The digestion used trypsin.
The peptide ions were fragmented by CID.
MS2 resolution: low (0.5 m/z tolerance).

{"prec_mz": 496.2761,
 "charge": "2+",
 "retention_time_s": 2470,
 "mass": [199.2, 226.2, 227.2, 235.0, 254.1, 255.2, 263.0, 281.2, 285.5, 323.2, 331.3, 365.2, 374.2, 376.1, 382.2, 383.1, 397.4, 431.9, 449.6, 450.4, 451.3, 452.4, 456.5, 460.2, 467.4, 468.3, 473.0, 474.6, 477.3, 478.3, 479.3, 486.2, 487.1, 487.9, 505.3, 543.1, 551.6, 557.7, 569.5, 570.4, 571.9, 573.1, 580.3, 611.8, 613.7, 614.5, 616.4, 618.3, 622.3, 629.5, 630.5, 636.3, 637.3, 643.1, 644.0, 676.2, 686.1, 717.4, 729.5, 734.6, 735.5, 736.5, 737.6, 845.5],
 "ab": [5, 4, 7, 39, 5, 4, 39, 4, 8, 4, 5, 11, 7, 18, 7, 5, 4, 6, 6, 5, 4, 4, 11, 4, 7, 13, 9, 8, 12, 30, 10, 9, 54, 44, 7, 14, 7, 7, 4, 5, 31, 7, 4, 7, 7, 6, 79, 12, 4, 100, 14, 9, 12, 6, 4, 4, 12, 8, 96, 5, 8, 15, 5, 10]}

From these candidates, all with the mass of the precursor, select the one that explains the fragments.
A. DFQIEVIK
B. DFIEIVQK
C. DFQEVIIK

B fits best. Totals of matched b and y ions: 5 for A, 11 for B and 4 for C.

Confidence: 99%
Matched peaks: 235.0 -> a2, 263.0 -> b2, 365.2 -> y6++, 374.2 -> y3, 376.1 -> b3, 477.3 -> a4, 505.3 -> b4, 616.4 -> y5, 618.3 -> b5, 717.4 -> b6, 729.5 -> y6, 845.5 -> b7